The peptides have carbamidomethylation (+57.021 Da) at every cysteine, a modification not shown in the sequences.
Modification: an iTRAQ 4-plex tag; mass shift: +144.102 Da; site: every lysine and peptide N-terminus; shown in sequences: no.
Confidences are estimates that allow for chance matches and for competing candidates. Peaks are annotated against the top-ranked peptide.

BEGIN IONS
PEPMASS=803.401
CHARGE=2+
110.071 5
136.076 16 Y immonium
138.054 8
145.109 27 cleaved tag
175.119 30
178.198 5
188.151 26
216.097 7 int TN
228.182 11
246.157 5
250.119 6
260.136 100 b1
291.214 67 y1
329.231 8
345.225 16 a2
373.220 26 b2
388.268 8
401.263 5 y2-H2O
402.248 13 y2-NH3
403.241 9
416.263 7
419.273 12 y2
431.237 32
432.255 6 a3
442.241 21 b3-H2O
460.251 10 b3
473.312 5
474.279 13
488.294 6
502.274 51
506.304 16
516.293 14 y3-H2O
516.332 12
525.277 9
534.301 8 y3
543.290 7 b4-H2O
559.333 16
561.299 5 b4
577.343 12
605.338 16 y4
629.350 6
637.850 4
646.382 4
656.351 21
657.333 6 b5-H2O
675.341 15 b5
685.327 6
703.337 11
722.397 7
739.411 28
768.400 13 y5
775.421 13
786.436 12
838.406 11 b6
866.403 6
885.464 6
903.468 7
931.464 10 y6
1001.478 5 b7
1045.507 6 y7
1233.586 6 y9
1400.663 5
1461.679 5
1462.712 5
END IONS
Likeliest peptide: DISTNYYAS(fo)QK
P(correct): 75%
Measured neutral mass: 1604.787 Da

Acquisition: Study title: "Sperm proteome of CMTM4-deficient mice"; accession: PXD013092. Sample: Mus musculus. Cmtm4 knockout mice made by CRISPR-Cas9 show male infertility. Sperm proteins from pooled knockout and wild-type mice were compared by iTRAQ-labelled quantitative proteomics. Conditions of this sample: material: sperm; itraq mix: Cmtm4 knockout and wild type. The protease here was trypsin. The mass spectrometer was Q Exactive.